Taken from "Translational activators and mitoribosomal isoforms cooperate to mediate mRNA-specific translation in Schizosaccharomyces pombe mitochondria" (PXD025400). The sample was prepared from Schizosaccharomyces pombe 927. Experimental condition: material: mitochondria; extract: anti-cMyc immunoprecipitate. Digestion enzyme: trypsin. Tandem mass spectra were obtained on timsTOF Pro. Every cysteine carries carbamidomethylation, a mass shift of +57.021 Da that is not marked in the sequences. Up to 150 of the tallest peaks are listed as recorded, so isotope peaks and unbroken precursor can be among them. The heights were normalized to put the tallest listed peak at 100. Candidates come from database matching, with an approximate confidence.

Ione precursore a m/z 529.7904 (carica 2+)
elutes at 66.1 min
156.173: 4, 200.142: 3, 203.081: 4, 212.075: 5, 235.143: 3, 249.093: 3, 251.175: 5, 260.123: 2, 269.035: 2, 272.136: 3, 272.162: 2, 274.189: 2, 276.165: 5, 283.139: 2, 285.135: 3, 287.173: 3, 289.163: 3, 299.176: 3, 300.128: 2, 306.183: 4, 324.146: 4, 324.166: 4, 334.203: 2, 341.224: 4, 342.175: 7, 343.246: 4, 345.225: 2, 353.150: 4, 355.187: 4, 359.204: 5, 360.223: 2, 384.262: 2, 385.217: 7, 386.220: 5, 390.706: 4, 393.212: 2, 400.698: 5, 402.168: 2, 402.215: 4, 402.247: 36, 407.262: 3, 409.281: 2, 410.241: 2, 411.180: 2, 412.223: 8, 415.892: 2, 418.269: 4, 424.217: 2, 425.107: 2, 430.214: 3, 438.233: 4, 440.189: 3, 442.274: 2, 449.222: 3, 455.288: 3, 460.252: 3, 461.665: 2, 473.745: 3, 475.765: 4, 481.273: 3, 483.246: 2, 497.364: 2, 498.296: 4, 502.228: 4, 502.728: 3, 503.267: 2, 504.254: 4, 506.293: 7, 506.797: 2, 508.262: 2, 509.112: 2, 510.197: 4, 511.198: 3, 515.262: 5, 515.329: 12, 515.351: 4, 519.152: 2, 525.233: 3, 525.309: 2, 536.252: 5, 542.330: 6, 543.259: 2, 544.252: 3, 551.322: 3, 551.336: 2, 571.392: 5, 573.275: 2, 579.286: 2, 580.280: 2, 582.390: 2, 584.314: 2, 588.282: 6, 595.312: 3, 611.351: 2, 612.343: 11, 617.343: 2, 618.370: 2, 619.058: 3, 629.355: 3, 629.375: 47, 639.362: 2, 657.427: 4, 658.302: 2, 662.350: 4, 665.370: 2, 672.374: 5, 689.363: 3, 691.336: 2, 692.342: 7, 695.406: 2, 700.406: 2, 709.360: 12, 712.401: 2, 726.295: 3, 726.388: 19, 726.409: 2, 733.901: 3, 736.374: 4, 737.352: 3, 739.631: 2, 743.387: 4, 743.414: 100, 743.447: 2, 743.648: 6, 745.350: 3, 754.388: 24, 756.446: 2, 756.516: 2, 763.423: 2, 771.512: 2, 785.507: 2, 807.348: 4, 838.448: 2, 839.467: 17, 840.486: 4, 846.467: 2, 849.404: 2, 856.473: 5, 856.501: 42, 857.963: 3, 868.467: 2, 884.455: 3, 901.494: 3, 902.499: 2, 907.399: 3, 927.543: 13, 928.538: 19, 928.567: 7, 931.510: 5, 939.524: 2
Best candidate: MALNNLLNR - 0.99
Modified residues: none
Molecular formula: C44H79N15O13S
Mass error: -3.8 ppm
Matched intensity: 43%
Bond coverage: 8 of 8
Protein's organism: Schizosaccharomyces pombe
Observed mass: 1057.566 Da
Peak labels: y6 = 743.41, y5 = 629.38, y7 = 856.50, y3 = 402.25, y6-NH3 = 726.39, y7-NH3 = 839.47, y8 = 927.54, y4 = 515.33, y5-NH3 = 612.34, int LNN = 342.18, y3-NH3 = 385.22, a8 = 856.47, y4-NH3 = 498.30, a4 = 402.22, b2 = 203.08, b5 = 544.25, b4 = 430.21, y2-NH3 = 272.14, y2 = 289.16, b8 = 884.46